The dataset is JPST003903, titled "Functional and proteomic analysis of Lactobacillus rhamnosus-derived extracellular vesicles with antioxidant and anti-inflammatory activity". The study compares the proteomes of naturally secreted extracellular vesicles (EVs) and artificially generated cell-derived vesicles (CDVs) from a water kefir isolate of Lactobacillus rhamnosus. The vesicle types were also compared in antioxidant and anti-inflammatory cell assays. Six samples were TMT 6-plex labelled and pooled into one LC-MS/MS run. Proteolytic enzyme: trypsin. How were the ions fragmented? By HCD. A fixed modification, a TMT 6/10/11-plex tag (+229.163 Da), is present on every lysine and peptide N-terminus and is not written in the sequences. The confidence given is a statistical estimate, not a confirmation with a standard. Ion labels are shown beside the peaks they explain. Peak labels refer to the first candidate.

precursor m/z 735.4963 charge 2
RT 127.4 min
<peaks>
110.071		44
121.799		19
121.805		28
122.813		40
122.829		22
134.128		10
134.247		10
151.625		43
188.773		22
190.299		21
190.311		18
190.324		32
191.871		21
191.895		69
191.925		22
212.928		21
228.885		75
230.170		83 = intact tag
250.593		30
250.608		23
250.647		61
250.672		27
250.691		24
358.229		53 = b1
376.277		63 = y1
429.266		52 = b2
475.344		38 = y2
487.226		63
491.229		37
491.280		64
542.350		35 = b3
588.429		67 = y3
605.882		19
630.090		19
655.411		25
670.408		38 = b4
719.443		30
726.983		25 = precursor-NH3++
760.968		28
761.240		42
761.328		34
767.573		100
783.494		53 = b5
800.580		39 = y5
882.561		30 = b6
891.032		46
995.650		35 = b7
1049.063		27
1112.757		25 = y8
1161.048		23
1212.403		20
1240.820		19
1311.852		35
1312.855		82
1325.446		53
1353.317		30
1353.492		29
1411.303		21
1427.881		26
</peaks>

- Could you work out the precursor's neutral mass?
  The expression (m/z − 1.00728) × 2 evaluates to 1468.978 Da.

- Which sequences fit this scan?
  QALQLVLVK
Match probability: 0.99
Not ruled out: none in contention